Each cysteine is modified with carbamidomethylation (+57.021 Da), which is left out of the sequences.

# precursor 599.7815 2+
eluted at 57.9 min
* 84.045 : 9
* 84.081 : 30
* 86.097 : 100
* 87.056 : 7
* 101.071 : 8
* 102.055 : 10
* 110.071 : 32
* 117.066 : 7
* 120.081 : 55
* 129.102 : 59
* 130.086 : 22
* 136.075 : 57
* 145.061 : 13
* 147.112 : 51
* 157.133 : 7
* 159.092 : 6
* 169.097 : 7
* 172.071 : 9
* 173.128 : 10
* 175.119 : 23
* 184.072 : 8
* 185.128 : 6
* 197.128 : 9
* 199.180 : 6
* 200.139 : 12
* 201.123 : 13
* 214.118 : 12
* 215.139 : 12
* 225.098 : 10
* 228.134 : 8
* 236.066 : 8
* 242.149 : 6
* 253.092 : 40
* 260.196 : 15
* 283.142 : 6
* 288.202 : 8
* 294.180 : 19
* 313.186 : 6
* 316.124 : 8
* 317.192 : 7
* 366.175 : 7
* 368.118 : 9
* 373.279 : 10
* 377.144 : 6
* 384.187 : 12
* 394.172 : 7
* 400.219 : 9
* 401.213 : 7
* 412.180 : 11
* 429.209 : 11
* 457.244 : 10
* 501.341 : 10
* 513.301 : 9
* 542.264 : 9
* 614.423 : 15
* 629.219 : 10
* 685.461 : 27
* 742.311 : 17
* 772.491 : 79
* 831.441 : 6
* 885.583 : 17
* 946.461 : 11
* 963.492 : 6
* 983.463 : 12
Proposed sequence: DHDFNIYFK
Confidence: confident, 99%
Modified residues: none
Formula: C57H75N13O16
Calculated mass: 1197.5455 Da
Error: +2.5 ppm
Share of listed intensity explained: 53%
Bond coverage: 6 of 8
Protein match: Sarcosine dehydrogenase (A0A7M7H5V6)
Protein's organism: Nasonia vitripennis
Observed mass: 1197.548 Da
Residues the ladder does not order: F4-I6
Fragment annotation: {"imm. K-NH3": 84.081, "imm. L/I": 86.097, "imm. N": 87.056, "imm. H": 110.071, "imm. F": 120.081, "y1-H2O": 129.102, "y1-NH3": 130.086, "imm. Y": 136.075, "y1": 147.112, "int(NI-CO)": 200.139, "a2": 225.098, "int(NI)": 228.134, "b2": 253.092, "y2": 294.180, "b3": 368.118, "int(DFN)": 377.144, "y3": 457.244, "y8++": 542.264, "b6": 742.311, "y6": 831.441, "y7": 946.461}

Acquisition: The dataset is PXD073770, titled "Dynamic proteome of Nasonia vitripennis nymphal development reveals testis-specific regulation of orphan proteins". The sample is from Nasonia vitripennis. Digestion enzyme: trypsin. The instrument in this experiment was Q Exactive HF.